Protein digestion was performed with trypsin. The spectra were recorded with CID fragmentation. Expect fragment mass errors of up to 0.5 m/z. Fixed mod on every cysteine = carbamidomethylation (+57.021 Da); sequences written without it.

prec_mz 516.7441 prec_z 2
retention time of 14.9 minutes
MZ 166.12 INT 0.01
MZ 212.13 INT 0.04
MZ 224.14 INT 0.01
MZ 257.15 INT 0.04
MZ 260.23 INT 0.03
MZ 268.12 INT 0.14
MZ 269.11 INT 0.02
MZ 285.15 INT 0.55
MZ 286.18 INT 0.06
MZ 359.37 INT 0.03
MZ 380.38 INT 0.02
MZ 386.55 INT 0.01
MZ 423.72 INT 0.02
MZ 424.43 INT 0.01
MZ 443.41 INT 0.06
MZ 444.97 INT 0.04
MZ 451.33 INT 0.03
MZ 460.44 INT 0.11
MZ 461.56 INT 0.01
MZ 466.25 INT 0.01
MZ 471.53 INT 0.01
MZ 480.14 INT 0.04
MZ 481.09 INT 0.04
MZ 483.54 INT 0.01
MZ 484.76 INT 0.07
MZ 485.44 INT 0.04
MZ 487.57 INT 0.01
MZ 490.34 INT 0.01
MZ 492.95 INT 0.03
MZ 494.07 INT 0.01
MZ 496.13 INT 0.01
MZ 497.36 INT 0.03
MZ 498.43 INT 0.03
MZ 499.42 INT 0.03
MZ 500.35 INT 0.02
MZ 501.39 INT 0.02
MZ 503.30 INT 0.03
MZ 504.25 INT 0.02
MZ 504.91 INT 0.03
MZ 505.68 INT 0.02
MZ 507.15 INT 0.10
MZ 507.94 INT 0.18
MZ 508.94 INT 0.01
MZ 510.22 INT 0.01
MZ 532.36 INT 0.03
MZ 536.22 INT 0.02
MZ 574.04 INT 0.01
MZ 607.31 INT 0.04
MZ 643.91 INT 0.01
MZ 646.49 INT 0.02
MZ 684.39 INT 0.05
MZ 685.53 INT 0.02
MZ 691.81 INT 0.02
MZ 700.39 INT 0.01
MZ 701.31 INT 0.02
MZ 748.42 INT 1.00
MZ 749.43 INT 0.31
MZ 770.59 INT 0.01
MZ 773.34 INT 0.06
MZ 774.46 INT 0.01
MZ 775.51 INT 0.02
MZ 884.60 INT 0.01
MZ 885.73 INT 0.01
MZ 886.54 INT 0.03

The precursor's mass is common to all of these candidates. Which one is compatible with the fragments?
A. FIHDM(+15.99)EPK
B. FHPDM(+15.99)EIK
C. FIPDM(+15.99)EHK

B: FHPDM(+15.99)EIK. Matches (b and y ions) = 6 for A, 11 for B and 5 for C.

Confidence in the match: 99%
Explained peaks:
mz,ion
748.42,y(6)
285.15,b(2)
749.43,y(6) isotope
507.94,prec-H2O++
268.12,b(2)-NH3
773.34,b(6)
443.41,y(7)++
257.15,a(2)
497.36,b(4)
260.23,y(2)
886.54,b(7)
774.46,b(6) isotope